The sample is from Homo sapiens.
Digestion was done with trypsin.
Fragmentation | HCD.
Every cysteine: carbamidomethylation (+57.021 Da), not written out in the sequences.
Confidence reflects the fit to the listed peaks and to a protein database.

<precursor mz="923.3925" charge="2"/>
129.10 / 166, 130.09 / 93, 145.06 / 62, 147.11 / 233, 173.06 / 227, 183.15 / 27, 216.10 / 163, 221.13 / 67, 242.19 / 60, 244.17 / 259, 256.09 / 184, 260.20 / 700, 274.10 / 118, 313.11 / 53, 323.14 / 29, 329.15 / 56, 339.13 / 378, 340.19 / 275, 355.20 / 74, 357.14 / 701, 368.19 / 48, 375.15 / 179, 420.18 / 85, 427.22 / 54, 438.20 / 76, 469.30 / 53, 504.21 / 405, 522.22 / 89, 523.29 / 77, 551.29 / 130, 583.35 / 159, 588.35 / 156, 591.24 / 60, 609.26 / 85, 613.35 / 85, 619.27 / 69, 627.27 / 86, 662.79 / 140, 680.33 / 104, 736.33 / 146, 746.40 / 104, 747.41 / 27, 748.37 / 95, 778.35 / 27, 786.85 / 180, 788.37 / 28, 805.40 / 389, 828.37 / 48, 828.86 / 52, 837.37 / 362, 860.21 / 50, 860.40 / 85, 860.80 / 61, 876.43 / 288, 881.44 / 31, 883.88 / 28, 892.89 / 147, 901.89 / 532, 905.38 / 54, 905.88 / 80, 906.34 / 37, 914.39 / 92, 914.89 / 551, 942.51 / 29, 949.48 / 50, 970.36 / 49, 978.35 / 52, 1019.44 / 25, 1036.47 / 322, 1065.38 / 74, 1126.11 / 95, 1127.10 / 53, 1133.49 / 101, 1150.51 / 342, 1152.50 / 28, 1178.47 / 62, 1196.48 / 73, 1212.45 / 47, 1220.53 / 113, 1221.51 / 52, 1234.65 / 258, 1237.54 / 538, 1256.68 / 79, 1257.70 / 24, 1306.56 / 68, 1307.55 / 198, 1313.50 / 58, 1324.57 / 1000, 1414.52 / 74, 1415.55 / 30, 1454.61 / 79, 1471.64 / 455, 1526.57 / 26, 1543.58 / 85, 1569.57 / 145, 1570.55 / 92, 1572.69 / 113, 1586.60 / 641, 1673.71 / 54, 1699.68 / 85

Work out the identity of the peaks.
147.11 -> y1 +K | 260.20 -> y2 +I | 588.35 -> y5 +GRD | 748.37 -> y6 +C | 805.40 -> y7 +G | 876.43 -> y8 +A | 1036.47 -> y9 +C | 1150.51 -> y10 +N | 1237.54 -> y11 +S | 619.27 -> y11(2+) | 1324.57 -> y12 +S | 662.79 -> y12(2+) | 1471.64 -> y13 +F | 736.33 -> y13(2+) | 1572.69 -> y14 +T | 786.85 -> y14(2+) | 837.37 -> y15(2+) +T | 173.06 -> b1 +[+43.0058]-E | 274.10 -> b2 +T | 375.15 -> b3 +T | 522.22 -> b4 +F | 609.26 -> b5 +S | 970.36 -> b8 +SNC | 1586.60 -> b14 | 1699.68 -> b15 +I | 129.10 -> y1-18 | 130.09 -> y1-17 | 242.19 -> y2-18 | 788.37 -> y7-17 | 1019.44 -> y9-17 | 1133.49 -> y10-17 | 1306.56 -> y12-18 | 1307.55 -> y12-17 | 1454.61 -> y13-17 | 828.37 -> y15-18(2+) | 828.86 -> y15-17(2+) | 256.09 -> b2-18 | 357.14 -> b3-18 | 504.21 -> b4-18 | 591.24 -> b5-18 | 1569.57 -> b14-17 | 145.06 -> a1 | 914.39 -> parent-18(2+) | 914.89 -> parent-17(2+)

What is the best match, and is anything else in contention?
[+43.0058]-ETTFSSNCAGCGRDIK
Est. probability: 0.90
Next best: n/a